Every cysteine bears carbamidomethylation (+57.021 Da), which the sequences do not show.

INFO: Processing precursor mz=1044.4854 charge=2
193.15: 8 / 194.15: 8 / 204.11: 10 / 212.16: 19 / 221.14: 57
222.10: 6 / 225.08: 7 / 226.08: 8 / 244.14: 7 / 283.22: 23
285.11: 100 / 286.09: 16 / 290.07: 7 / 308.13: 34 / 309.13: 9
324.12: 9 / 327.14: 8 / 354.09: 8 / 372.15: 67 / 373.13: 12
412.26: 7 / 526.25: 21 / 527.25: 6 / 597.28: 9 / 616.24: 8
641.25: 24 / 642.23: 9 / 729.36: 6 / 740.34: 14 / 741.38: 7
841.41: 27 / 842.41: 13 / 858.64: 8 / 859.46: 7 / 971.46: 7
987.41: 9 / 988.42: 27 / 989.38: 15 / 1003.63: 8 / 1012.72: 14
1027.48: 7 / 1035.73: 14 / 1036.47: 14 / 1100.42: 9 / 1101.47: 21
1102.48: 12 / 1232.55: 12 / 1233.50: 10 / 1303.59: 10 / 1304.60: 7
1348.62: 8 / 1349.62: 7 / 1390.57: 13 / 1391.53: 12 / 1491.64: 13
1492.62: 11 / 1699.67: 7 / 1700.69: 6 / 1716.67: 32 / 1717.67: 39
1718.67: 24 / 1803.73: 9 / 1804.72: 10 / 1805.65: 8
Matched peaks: 212.16 = y2; 283.22 = y3; 412.26 = y4; 526.25 = y5; 641.25 = y6; 740.34 = y7; 841.41 = y8; 988.42 = y9; 1101.47 = y10; 1232.55 = y11; 1303.59 = y12; 1390.57 = y13; 1491.64 = y14; 1716.67 = y16; 1803.73 = y17; 285.11 = b2; 372.15 = b3; 597.28 = b5; 987.41 = b9; 1100.42 = b10; 1348.62 = b12; 194.15 = y2-H2O; 971.46 = y9-NH3; 1699.67 = y16-NH3; 354.09 = b3-H2O; 1035.73 = parent-H2O²⁺; 1036.47 = parent-NH3²⁺; 373.13 = b3 13C; 527.25 = y5 13C; 642.23 = y6 13C; 741.38 = y7 13C; 842.41 = y8 13C; 989.38 = y9 13C; 1102.48 = y10 13C; 1233.50 = y11 13C; 1304.60 = y12 13C; 1349.62 = b12 13C; 1391.53 = y13 13C; 1492.62 = y14 13C; 1700.69 = y16-NH3 13C; 1717.67 = y16 13C; 1804.72 = y17 13C
Proposed sequence: M[+15.9949]HSPQTSAMLFTVDNEAGK[+8.0142] (prob. 99%)
Formula: C81[13C]6H138N22[15N]2O31S2
Calculated monoisotopic mass: 2086.9543 Da
Precursor mass error: +0.9 ppm
Precursor neutral mass: 2086.956 Da
Order not shown by the fragments: M1-H2, P4-Q5, G18-K19

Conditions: Sampled organism(s): Homo sapiens. Spectra from Orbitrap Fusion. MS2 resolution: low (0.5 m/z tolerance).